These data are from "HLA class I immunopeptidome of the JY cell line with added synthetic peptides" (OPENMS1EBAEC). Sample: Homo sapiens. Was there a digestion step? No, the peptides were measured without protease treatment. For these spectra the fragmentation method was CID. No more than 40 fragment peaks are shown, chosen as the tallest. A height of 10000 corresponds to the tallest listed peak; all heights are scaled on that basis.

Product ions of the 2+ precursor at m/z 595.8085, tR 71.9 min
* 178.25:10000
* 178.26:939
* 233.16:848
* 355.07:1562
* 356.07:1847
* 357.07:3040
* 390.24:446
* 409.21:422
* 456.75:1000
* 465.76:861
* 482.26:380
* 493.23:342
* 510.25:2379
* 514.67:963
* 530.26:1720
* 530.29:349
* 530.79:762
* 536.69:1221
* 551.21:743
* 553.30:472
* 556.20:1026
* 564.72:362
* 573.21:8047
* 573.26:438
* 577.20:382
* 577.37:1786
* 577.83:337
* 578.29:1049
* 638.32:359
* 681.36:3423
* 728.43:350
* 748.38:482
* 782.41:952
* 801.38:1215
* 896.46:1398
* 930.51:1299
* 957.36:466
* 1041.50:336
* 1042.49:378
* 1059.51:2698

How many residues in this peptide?
9 residues in total.

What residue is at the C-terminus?
L/I, that is, leucine or isoleucine.

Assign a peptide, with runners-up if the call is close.
LLYYQTNYL - 0.99

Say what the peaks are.
409.21 → y3
510.25 → y4
638.32 → y5
801.38 → y6
390.24 → b3
553.30 → b4
681.36 → b5
782.41 → b6
896.46 → b7
1059.51 → b8
493.23 → y4-NH3
1041.50 → b8-H2O
1042.49 → b8-NH3

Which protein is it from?
PRA1 family protein 2 (PRAF2, O60831), residues 41 to 49; it is shared, with other genes numbering 1.

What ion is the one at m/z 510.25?
m/z: 510.25 | Ion: y4 | Description: the last 4 residues (TNYL), charge 1+

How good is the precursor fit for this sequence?
The calculated m/z equals 595.8082; accordingly, the error equals +0.4 ppm.